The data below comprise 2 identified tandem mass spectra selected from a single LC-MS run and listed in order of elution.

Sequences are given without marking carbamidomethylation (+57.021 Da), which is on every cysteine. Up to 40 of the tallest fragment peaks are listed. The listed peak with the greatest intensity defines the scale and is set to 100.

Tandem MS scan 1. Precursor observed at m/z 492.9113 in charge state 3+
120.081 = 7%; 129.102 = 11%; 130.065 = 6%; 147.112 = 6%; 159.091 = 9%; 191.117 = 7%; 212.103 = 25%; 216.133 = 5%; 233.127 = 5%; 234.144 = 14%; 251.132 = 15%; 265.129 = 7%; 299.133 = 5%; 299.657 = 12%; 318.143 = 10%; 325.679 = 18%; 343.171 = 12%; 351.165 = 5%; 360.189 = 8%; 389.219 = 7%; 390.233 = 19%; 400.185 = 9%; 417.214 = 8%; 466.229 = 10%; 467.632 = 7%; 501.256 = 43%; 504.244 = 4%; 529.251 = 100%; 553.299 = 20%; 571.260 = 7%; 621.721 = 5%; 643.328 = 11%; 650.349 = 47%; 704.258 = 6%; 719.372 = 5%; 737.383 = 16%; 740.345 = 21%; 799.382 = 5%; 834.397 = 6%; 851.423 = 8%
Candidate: REGWPNSPYGVSK
Reliability: very high
Next best: none
Fragment ions:
m/z 147.112: y1
m/z 234.144: y2
m/z 390.233: y4
m/z 553.299: y5
m/z 650.349: y6
m/z 325.679: y6^2
m/z 737.383: y7
m/z 851.423: y8
m/z 343.171: b3
m/z 529.251: b4
m/z 265.129: b4^2
m/z 740.345: b6
m/z 129.102: y1-H2O
m/z 216.133: y2-H2O
m/z 719.372: y7-H2O
m/z 360.189: y7-H2O^2
m/z 834.397: y8-NH3
m/z 417.214: y8-H2O^2
m/z 466.229: y9-NH3^2
m/z 501.256: a4
m/z 212.103: internal PN
m/z 299.133: internal PNS
m/z 318.143: internal PYG
m/z 504.244: internal PYGVS
m/z 159.091: imm W

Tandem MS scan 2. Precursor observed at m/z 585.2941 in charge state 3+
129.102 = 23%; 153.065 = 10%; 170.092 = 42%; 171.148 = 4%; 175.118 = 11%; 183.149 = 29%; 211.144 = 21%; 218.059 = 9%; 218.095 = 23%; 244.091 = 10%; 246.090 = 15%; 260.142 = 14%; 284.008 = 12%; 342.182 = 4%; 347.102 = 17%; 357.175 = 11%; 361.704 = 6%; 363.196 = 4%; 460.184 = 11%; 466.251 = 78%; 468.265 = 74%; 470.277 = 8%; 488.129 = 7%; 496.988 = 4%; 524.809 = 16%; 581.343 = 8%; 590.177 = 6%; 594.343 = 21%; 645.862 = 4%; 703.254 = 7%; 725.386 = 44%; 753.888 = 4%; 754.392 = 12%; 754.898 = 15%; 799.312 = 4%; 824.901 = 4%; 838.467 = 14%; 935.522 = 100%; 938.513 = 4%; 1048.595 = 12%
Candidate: [Acetyl]-M[Oxidation]CNELLPIMKPHGR
Reliability: high
Next best: none
Fragment ions:
m/z 175.118: y1
m/z 466.251: y4
m/z 594.343: y5
m/z 725.386: y6
m/z 363.196: y6^2
m/z 838.467: y7
m/z 935.522: y8
m/z 468.265: y8^2
m/z 1048.595: y9
m/z 524.809: y9^2
m/z 581.343: y10^2
m/z 645.862: y11^2
m/z 183.149: internal LP-CO
m/z 211.144: internal LP
m/z 244.091: internal NE
m/z 260.142: internal MK
m/z 342.182: internal PIM
m/z 357.175: internal NEL
m/z 470.277: internal PIMK

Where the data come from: The sample is from Homo sapiens. Peptides were fragmented with HCD.